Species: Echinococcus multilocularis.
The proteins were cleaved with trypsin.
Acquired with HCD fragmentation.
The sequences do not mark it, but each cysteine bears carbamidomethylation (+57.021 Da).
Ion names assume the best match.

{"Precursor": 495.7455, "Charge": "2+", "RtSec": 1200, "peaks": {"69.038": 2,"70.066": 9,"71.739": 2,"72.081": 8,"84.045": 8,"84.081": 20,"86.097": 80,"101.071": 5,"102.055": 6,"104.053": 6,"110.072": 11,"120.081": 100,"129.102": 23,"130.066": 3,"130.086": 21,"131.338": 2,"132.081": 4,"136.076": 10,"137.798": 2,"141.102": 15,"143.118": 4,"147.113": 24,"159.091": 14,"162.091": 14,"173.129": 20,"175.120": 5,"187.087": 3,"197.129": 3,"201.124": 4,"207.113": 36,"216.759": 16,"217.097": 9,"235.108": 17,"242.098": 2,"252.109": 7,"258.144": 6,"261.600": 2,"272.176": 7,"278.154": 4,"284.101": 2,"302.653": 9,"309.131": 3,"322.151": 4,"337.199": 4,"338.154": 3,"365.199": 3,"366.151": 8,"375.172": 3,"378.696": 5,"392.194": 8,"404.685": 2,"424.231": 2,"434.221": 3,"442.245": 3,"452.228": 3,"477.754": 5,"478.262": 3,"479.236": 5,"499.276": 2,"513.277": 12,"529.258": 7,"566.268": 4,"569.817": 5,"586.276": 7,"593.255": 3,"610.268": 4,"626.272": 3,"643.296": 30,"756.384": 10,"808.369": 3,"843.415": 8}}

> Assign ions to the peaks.
y1: 147.113
y2: 278.154
y3: 392.194
y4: 529.258
y5: 586.276
y6: 643.296
y6 2+: 322.151
y7: 756.384
y7 2+: 378.696
y8: 843.415
b2: 235.108
y1-H2O: 129.102
y1-NH3: 130.086
y3-NH3: 375.172
y6-NH3: 626.272
b2-H2O: 217.097
a2: 207.113
int. SL-CO: 173.129
int. SL: 201.124
int. HN: 252.109
int. SLG: 258.144
int. GHN: 309.131
int. GGHN: 366.151
K-NH3 immonium: 84.081
L/I immonium: 86.097
M immonium: 104.053
H immonium: 110.072
F immonium: 120.081

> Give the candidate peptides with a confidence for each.
FSLGGHNMK
Match confidence: confident
Other candidates: nothing close

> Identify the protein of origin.
Serine protease inhibitor (serp1, Q8WT41), residues 275 to 283; the same sequence is also encoded elsewhere (other genes: 2).

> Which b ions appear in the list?
b2.

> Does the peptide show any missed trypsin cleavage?
There are none.

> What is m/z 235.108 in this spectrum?
The peak at m/z 235.108 is b2: the first 2 residues (FS), charge 1+.